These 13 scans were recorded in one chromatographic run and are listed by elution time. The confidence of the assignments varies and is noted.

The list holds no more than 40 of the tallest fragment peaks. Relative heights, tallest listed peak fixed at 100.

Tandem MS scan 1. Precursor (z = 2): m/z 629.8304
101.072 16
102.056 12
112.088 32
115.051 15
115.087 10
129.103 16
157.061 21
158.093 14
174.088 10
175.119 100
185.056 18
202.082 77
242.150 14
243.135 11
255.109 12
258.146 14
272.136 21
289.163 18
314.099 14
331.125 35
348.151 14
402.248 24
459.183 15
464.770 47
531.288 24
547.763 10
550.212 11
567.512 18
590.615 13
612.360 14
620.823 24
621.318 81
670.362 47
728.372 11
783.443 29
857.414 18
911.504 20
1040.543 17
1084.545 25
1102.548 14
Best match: SNEQIREINR, 99%
Fragment assignments:
101.072	Q immonium
102.056	E immonium
112.088	R-NH3 immonium
158.093	y1-NH3
174.088	a2
175.119	y1
185.056	b2-NH3
202.082	b2
242.150	internal QI
243.135	internal EI
272.136	y2-NH3
289.163	y2
314.099	b3-NH3
331.125	b3
402.248	y3
459.183	b4
464.770	y7 2+
531.288	y4
620.823	p-H2O 2+
621.318	p-NH3 2+
670.362	y5-NH3
728.372	b6
783.443	y6-NH3
857.414	b7
911.504	y7-NH3
1040.543	y8-NH3
1084.545	b9

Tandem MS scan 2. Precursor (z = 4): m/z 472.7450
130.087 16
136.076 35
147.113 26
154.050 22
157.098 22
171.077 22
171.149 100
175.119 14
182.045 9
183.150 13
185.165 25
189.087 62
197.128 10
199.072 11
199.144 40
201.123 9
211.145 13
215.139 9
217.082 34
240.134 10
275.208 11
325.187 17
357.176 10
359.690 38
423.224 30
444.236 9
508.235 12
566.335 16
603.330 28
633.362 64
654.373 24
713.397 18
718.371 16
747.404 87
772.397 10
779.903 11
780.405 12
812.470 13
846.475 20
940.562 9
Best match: SEIDM[Oxidation]NEIKVFYQKK, 99%
Fragment assignments:
130.087	y1-NH3
136.076	Y immonium
147.113	y1
189.087	a2
199.072	b2-H2O
217.082	b2
275.208	y2
357.176	internal NEI
566.335	y4
713.397	y5
779.903	y12 2+
780.405	y12 2+ M+1
812.470	y6
940.562	y7

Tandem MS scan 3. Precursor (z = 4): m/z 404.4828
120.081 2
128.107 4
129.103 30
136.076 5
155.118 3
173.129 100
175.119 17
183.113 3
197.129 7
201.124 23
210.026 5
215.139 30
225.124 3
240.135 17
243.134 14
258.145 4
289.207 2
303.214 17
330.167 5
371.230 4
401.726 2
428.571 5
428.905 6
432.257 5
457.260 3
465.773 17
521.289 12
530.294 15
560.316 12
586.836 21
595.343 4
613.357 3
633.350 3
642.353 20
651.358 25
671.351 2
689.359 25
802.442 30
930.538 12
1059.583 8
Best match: [Acetyl]-SLSLAIVSLMVHFR, 85%
Fragment assignments:
120.081	F immonium
175.119	y1
215.139	a2
225.124	b2-H2O
243.134	b2
330.167	b3
371.230	internal AIVS
401.726	y6 2+
586.836	y10 2+
689.359	y5
802.442	y6

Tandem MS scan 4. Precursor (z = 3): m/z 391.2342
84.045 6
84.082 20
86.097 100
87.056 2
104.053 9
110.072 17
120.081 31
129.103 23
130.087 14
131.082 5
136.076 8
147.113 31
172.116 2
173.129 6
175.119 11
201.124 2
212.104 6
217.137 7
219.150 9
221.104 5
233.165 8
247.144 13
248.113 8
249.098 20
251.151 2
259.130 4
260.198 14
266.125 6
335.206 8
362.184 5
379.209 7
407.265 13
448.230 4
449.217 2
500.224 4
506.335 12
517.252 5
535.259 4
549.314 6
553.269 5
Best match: QHLSSIVFIK, 99%
Fragment assignments:
84.045	Q-NH3 immonium
84.082	K-NH3 immonium
86.097	L/I immonium
110.072	H immonium
120.081	F immonium
129.103	y1-H2O
130.087	y1-NH3
147.113	y1
173.129	internal LS-CO
201.124	internal LS
219.150	internal VF-CO
247.144	internal VF
248.113	b2-H2O
249.098	b2-NH3
251.151	internal HL
260.198	y2
266.125	b2
362.184	b3-NH3
379.209	b3
407.265	y3
448.230	b4-H2O
449.217	b4-NH3
506.335	y4
535.259	b5-H2O
553.269	b5

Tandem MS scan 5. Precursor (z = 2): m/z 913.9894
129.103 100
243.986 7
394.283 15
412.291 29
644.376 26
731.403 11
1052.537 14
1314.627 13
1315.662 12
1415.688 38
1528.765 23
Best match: GLKLTFDSSFSPNTGKK, 90%
Fragment assignments:
129.103	y1-H2O
394.283	b4-H2O
412.291	b4
644.376	y6
731.403	y7
1052.537	y10
1314.627	y12
1415.688	y13
1528.765	y14

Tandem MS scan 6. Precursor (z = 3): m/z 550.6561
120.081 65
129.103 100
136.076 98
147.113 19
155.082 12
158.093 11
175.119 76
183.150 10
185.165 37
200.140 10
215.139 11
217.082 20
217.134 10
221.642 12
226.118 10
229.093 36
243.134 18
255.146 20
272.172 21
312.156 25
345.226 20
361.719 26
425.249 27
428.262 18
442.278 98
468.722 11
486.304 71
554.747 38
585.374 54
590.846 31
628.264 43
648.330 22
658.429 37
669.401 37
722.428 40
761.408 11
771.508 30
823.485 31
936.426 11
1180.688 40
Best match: KNNLPFLTHVTLPR, 99%
Fragment assignments:
120.081	F immonium
158.093	y1-NH3
175.119	y1
226.118	b2-NH3
255.146	y2-NH3
272.172	y2
361.719	y6 2+
486.304	y4
585.374	y5
590.846	y10 2+
722.428	y6
823.485	y7
1180.688	y10

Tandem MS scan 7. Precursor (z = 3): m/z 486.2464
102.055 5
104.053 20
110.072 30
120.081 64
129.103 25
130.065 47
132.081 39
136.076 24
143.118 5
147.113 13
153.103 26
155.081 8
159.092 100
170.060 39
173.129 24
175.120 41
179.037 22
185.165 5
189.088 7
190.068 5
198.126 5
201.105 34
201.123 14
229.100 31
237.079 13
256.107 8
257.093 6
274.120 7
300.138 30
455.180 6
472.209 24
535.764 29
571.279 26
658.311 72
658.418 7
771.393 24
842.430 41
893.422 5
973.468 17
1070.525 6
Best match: WSLPMALSVC[Carbamidomethyl]HR, 99%
Fragment assignments:
104.053	M immonium
110.072	H immonium
159.092	W immonium
173.129	internal SL-CO
175.120	y1
201.105	internal PM-CO
201.123	internal SL
229.100	internal PM
256.107	b2-H2O
274.120	b2
300.138	internal PMA
455.180	y3-NH3
472.209	y3
535.764	y9 2+
571.279	y4
658.311	y5
771.393	y6
842.430	y7
973.468	y8
1070.525	y9

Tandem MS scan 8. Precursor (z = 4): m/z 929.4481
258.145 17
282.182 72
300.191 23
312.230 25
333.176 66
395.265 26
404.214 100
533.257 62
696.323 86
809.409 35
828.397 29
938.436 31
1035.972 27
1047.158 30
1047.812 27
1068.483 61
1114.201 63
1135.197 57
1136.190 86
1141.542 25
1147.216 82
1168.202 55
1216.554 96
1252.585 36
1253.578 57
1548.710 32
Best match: VLVSLSAAGRDEGNYLDDALM[Oxidation]KQDAQELYEAGEK, 90%
Fragment assignments:
258.145	y2-H2O
282.182	internal LVS-H2O
300.191	internal LVS
312.230	b3
333.176	y3
404.214	y4
533.257	y5
696.323	y6
809.409	y7
828.397	y14 2+
938.436	y8
1068.483	y29 3+
1135.197	y31 3+
1147.216	b32 3+
1168.202	y32 3+
1252.585	y11

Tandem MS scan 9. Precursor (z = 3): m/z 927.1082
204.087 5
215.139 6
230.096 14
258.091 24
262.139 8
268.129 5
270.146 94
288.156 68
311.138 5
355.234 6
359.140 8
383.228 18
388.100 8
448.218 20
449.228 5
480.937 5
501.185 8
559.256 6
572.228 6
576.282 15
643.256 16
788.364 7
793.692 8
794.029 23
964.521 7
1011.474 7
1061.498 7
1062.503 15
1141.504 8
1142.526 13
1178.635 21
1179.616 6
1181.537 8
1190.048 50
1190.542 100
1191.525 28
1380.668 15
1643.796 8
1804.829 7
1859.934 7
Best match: SVTLPC[Carbamidomethyl]TYNTYVSDREGFIQWDK, 90%
Fragment assignments:
215.139	internal TL
230.096	internal PC[Carbamidomethyl]-CO
258.091	internal PC[Carbamidomethyl]
262.139	y2
270.146	b3-H2O
288.156	b3
359.140	internal PC[Carbamidomethyl]T
383.228	b4-H2O
448.218	y3
559.256	y4-NH3
576.282	y4
1061.498	y17 2+
1141.504	y18 2+
1181.537	y19-NH3 2+
1190.048	y19 2+
1190.542	y19 2+ M+1
1380.668	y11

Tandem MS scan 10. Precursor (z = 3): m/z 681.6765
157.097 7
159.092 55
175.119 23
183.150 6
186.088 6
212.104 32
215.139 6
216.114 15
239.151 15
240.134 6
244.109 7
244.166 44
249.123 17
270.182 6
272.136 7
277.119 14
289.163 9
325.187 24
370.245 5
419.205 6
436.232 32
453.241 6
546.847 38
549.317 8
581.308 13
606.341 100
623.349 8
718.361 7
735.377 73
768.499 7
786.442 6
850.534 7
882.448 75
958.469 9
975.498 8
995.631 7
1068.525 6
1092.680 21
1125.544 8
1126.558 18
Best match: QKLFESGQGWFEGLFNR, 99%
Fragment assignments:
159.092	W immonium
175.119	y1
186.088	internal GQ
216.114	internal GW-CO
239.151	b2-H2O
240.134	b2-NH3
244.109	internal GW
249.123	internal FE-CO
272.136	y2-NH3
277.119	internal FE
289.163	y2
370.245	b3
419.205	y3-NH3
436.232	y3
549.317	y4
606.341	y5
718.361	y6-NH3
735.377	y6
882.448	y7
958.469	b9-NH3
975.498	b9
1068.525	y8
1125.544	y9

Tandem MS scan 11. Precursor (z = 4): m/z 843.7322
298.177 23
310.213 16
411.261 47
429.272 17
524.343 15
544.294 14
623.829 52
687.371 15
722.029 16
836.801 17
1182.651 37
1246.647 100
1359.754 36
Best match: DKKVTEILTTAGDVITLTIIPTVIYEHM[Oxidation]IK, 60%
Fragment assignments:
298.177	internal PTV
411.261	internal IPTV
429.272	internal ILTT
544.294	y4
623.829	y10 2+
1182.651	b11-H2O
1246.647	y10
1359.754	y11

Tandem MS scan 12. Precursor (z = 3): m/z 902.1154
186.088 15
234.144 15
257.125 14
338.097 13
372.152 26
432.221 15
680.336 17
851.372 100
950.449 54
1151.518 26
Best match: NAADLYFSLLQGFINSVGDSTQESK, 90%
Fragment assignments:
186.088	b2
234.144	y2
257.125	b3
372.152	b4
432.221	internal GFIN
851.372	y8
950.449	y9
1151.518	y11

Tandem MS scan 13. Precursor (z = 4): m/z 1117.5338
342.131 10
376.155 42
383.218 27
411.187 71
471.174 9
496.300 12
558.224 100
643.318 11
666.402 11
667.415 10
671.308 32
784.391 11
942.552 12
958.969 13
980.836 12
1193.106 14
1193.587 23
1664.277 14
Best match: [Gln->pyro-Glu]-QALDM[Oxidation]ILDLEPDEELEDNPNQSDLIEQAAEM[Oxidation]LYGLIHAR, 60%
Fragment assignments:
342.131	internal EPD
376.155	internal LDM[Oxidation]
383.218	y3
411.187	b4
471.174	internal EPDE
496.300	y4
558.224	b5
666.402	y6
671.308	b6
784.391	b7
942.552	y8
1193.106	y21 2+

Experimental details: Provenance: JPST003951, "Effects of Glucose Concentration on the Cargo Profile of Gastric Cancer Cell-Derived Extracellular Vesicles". Sampled organism(s): Mus musculus. EVs isolated from conditioned media of GAN-KP cells; proteins analysed by LC-MS/MS on a Q Exactive and searched against SwissProt Mus musculus. Sample conditions: strain: GAN-KP gastric cancer cells; material: extracellular vesicles from conditioned medium. Enzyme used for proteolysis: trypsin. Tandem mass spectra were obtained on Q Exactive.